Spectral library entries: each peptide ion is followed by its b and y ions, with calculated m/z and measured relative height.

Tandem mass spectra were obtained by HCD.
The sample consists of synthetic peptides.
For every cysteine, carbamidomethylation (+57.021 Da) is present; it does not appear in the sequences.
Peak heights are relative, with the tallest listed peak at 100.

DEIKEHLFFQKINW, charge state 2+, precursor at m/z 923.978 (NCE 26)
205.10 23 y1
245.08 16 b2
319.14 26 y2
358.16 7 b3
560.32 17 y4
615.30 19 b5
644.32 9 b10(2+)
688.38 9 y5
708.37 32 b11(2+)
745.40 21 y11(2+)
752.36 12 b6
764.91 87 b12(2+)
801.94 16 y12(2+)
821.93 100 b13(2+)
835.45 12 y6
865.44 28 b7
866.46 25 y13(2+)
982.51 14 y7
1012.51 19 b8
1159.58 12 b9
1287.64 16 b10

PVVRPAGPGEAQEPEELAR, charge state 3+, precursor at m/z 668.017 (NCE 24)
175.12 4 y1
197.13 14 b2
246.16 5 y2
296.20 5 b3
309.17 1 y5(2+)
357.69 42 y6(2+)
359.24 4 y3
416.25 4 b9(2+)
422.21 2 y7(2+)
452.30 8 b4
480.77 39 b10(2+)
486.24 6 y8(2+)
488.28 5 y4
516.29 36 b11(2+)
521.76 5 y9(2+)
580.31 43 b12(2+)
586.28 1 y10(2+)
617.33 4 y5
620.39 5 b6
644.84 62 b13(2+)
663.32 12 y12(2+)
677.41 9 b7
691.83 2 y13(2+)
693.36 2 b14(2+)
714.38 100 y6
775.88 3 y15(2+)
822.40 6 b16(2+)
831.48 4 b9
843.42 32 y7
853.93 3 y16(2+)
903.46 17 y17(2+)
952.99 5 y18(2+)
960.53 13 b10
971.48 18 y8
1031.56 13 b11
1042.52 7 y9
1159.62 4 b12
1228.58 2 y11
1288.66 9 b13

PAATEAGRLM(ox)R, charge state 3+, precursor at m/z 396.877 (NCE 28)
169.10 22 b2
175.12 6 y1
240.13 6 b3
360.20 10 y6(2+)
424.72 5 y7(2+)
470.22 2 b5
475.25 14 y8(2+)
510.77 77 y9(2+)
546.28 100 y10(2+)

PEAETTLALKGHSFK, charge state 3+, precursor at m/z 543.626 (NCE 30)
147.11 49 y1
227.10 69 b2
294.18 13 y2
298.14 16 b3
352.20 8 y6(2+)
381.21 20 y3
427.18 13 b4
444.26 15 y8(2+)
518.27 12 y4
528.23 8 b5
551.32 8 y10(2+)
575.29 43 y5
601.85 12 y11(2+)
629.28 11 b6
666.37 21 y12(2+)
668.35 12 b13(2+)
701.89 100 y13(2+)
703.39 40 y6
742.36 17 b7
766.41 94 y14(2+)
813.40 13 b8
816.47 28 y7
887.51 41 y8
1000.59 11 y9

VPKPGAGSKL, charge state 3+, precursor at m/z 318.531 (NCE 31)
132.10 5 y1
260.20 11 y2
315.18 16 y7(2+)
347.23 6 y3
379.23 4 y8(2+)
404.25 12 y4
427.76 1 y9(2+)
475.29 9 y5
532.31 24 y6
629.36 100 y7
757.46 4 y8

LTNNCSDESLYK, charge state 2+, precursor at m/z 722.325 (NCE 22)
147.11 18 y1
215.14 30 b2
310.18 32 y2
329.18 8 b3
423.26 7 y3
443.22 17 b4
501.22 2 y8(2+)
510.29 17 y4
558.24 10 y9(2+)
603.26 15 b5
615.26 100 y10(2+)
639.33 14 y5
665.78 69 y11(2+)
754.36 14 y6
805.31 6 b7
841.39 51 y7
934.36 3 b8
1001.42 44 y8
1021.39 1 b9
1115.47 42 y9
1134.47 7 b10
1229.51 62 y10
1297.54 5 b11
1330.56 8 y11

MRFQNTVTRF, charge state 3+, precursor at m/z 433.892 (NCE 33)
166.09 100 y1
212.12 1 y3(2+)
282.14 2 b4(2+)
288.15 8 b2
322.19 4 y2
423.24 53 y3
433.23 23 y7(2+)
435.22 4 b3
522.30 27 y4
563.28 16 b4
623.35 8 y5
677.32 14 b5
737.39 4 y6
778.37 3 b6

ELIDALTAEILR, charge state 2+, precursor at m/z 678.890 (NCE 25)
175.12 8 y1
243.13 68 b2
288.20 9 y2
351.71 1 y6(2+)
356.22 12 b3
401.29 9 y3
408.25 1 y7(2+)
443.77 1 y8(2+)
471.24 8 b4
501.28 1 y9(2+)
530.33 20 y4
542.28 25 b5
557.83 11 y10(2+)
601.37 39 y5
614.37 1 y11(2+)
655.37 10 b6
702.41 100 y6
756.41 4 b7
815.50 56 y7
827.45 2 b8
886.54 28 y8
956.49 2 b9
1001.56 71 y9
1069.58 1 b10
1114.65 27 y10
1182.66 1 b11
1227.73 1 y11

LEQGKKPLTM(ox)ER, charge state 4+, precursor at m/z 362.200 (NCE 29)
175.12 48 y1
304.16 48 y2
381.69 32 y6(2+)
401.89 25 y10(3+)
444.90 100 y11(3+)
445.74 53 y7(2+)
451.20 59 y3
538.30 80 y9(2+)
552.24 71 y4
665.33 20 y5
762.38 87 y6

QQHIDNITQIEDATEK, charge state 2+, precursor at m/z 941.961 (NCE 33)
147.11 19 y1
257.12 10 b2
276.16 18 y2
377.20 25 y3
394.18 42 b3
448.24 41 y4
467.23 2 y8(2+)
475.74 1 b8(2+)
507.27 9 b4
539.77 4 b9(2+)
563.27 30 y5
596.31 2 b10(2+)
622.29 5 b5
692.31 34 y6
736.34 6 b6
745.37 3 y13(2+)
753.86 1 b13(2+)
804.39 8 b14(2+)
805.39 30 y7
813.90 40 y14(2+)
849.42 8 b7
877.93 1 y15(2+)
933.45 100 y8
950.47 5 b8
1034.50 40 y9
1078.53 5 b9
1147.58 10 y10
1191.61 3 b10
1261.63 19 y11
1320.65 1 b11
1376.65 43 y12
1435.68 1 b12
1489.74 21 y13
1506.72 2 b13
1607.77 1 b14
1626.80 11 y14
1736.81 1 b15

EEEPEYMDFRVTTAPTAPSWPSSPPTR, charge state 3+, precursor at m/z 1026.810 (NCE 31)
175.12 5 y1
235.64 1 y4(2+)
259.09 27 b2
276.17 1 y2
371.20 5 y7(2+)
373.22 2 y3
388.14 10 b3
464.24 6 y8(2+)
470.27 23 y4
485.19 1 b4
556.28 16 y10(2+)
557.30 9 y5
591.80 5 y11(2+)
614.23 1 b5
644.34 11 y6
690.85 8 y13(2+)
713.30 1 b11(2+)
726.37 1 y14(2+)
741.39 100 y7
777.29 2 b6
927.47 11 y8
955.00 2 y18(2+)
1014.50 12 y9
1028.53 11 y19(2+)
1086.05 5 y20(2+)
1111.55 69 y10
1151.57 6 y21(2+)
1182.59 7 y11
1233.10 5 y22(2+)
1283.64 8 y12
1297.62 2 y23(2+)
1346.15 14 y24(2+)
1380.69 25 y13
1451.73 3 y14
1552.78 3 y15
1627.69 2 b13
1698.73 5 b14
1967.87 1 b17

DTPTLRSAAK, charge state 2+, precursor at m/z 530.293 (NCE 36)
147.11 16 y1
217.08 11 b2
218.15 7 y2
289.19 1 y3
373.73 2 y7(2+)
376.22 2 y4
415.18 1 b4
422.26 100 y8(2+)
472.78 12 y9(2+)
532.32 4 y5
645.40 13 y6
684.37 1 b6
746.45 28 y7
771.40 1 b7
842.44 3 b8
843.50 73 y8
913.47 6 b9

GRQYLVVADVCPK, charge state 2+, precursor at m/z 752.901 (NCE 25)
147.11 7 y1
244.17 76 y2
404.20 20 y3
501.77 7 b9(2+)
503.26 81 y4
618.29 7 y5
618.34 7 b5
689.33 5 y6
717.40 5 b6
788.40 9 y7
816.47 11 b7
1002.54 100 b9
1101.61 25 b10
1163.61 5 y10
1261.64 60 b11
1291.67 6 y11